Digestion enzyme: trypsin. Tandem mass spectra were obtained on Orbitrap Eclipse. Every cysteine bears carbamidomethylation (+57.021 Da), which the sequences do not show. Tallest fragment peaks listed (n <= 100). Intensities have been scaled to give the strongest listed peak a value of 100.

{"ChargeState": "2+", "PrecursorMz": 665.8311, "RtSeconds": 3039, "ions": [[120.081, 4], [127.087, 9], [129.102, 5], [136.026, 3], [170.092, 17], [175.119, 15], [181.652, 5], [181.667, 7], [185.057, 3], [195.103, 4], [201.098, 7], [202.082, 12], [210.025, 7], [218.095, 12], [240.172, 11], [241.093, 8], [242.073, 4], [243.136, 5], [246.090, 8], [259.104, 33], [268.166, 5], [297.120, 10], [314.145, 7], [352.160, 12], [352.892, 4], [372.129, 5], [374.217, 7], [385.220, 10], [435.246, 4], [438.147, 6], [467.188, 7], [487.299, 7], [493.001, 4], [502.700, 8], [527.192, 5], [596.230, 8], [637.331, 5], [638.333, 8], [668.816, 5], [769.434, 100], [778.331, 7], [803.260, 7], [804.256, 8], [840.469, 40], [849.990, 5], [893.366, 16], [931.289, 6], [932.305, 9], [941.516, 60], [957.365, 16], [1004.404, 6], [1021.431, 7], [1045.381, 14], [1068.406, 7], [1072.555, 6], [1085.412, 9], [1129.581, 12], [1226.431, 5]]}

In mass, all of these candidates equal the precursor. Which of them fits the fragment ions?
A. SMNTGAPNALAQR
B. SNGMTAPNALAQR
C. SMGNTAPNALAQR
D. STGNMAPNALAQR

Candidate B.

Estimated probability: 0.99
Ion assignments: y1 at 175.119; b2-NH3 at 185.057; b2 at 202.082; b3-H2O at 241.093; b3 at 259.104; y3 at 374.217; y7++ at 385.220; y4 at 487.299; y7 at 769.434; y8 at 840.469; y9 at 941.516; y10 at 1072.555; y11 at 1129.581